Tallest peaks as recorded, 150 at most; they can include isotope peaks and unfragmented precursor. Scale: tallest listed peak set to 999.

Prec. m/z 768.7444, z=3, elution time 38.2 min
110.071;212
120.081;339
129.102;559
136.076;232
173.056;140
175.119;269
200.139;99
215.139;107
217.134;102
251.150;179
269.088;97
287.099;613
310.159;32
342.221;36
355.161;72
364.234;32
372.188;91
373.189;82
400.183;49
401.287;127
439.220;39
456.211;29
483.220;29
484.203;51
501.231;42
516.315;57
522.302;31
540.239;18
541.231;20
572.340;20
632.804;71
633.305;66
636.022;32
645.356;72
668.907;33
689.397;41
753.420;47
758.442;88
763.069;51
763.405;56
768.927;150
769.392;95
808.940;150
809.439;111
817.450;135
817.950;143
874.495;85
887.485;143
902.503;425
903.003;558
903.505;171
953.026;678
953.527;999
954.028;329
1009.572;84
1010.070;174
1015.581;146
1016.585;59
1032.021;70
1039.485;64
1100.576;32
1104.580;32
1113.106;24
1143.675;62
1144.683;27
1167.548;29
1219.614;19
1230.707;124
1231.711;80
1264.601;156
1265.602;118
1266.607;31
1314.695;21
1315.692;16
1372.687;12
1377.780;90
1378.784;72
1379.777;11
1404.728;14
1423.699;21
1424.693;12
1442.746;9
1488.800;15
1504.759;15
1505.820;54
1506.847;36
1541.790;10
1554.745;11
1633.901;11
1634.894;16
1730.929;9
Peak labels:
ion	m/z
y16++ iso1	953.527
y16++	953.026
b3	287.099
y15++ iso1	903.003
y15++	902.503
imm(F)	120.081
y16++ iso2	954.028
y1	175.119
y17++ iso1	1010.070
y15++ iso2	903.505
y13-NH3++	808.940
y8	1015.581
y13++ iso1	817.950
y7	887.485
b2	173.056
y13++	817.450
y3	401.287
y10	1230.707
y13-NH3++ iso1	809.439
IT internal	215.139
b3-H2O	269.088
a4	372.188
y11	1377.780
y6	758.442
y17++	1009.572
y10 iso1	1231.711
y11 iso1	1378.784
y5	645.356
y9	1143.675
y8 iso1	1016.585
y4	516.315
p-NH3+++ iso1	763.405
y12	1505.820
p-NH3+++	763.069
b5-NH3	484.203
b4	400.183
y12++	753.420
b5	501.231
y11++	689.397
b5-H2O	483.220
y9 iso1	1144.683
b6-NH3	541.231
y9++	572.340
b6-H2O	540.239
y13 iso1	1634.894
y12-NH3	1488.800
y13	1633.901
y11 iso2	1379.777
Possible peptides:
* DGNITGIQQFSKKEIEDLLR (prob. 0.99)
Mods: none
Chemical formula: C100H166N28O34
Mass error: -0.3 ppm
Intensity explained: 71%
Species: Homo sapiens
Precursor neutral mass: 2303.211 Da

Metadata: The sample was prepared from Homo sapiens. The protease here was trypsin. Fragmentation used: HCD.